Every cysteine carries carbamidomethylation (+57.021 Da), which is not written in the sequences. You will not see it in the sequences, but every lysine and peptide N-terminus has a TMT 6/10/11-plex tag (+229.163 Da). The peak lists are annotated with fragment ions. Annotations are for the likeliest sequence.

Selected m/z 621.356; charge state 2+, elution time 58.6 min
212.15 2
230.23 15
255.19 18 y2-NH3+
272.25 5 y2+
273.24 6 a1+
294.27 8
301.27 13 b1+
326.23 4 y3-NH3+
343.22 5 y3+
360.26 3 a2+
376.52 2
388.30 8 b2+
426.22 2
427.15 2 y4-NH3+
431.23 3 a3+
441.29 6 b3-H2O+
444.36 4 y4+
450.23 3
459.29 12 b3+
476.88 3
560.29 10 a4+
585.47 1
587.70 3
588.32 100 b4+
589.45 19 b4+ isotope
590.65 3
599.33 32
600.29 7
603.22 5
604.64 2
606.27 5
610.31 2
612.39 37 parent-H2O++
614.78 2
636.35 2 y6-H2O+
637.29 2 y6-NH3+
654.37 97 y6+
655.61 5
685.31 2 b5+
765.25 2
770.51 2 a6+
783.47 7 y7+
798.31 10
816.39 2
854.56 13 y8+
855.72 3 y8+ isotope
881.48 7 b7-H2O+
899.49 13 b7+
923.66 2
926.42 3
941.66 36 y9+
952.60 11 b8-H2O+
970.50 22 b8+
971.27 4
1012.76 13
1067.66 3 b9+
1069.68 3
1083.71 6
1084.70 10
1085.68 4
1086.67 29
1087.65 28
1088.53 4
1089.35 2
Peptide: ASAEPLTAPR, probability 99%
Mods: only the fixed ones | Formula: C51[13C]4H93N14[15N]O17 | Source protein: U3 small nucleolar RNA-associated protein 18 (PAPYR_4973, A0ABQ8UPA9) | Taxon: Paratrimastix pyriformis | Neutral mass: 1240.697 Da | Cleavage: one end was not made by the enzyme | Order taken from the database: none

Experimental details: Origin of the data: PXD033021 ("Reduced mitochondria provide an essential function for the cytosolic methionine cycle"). Species of origin: Paratrimastix pyriformis. Experimental condition: material: cells; tmt channels: differential centrifugation subcellular fractions (LOPIT). Proteins were digested with trypsin. Fragmentation by CID; spectra measured on Orbitrap Fusion. Fragments were measured at unit resolution, so match them within 0.5 m/z.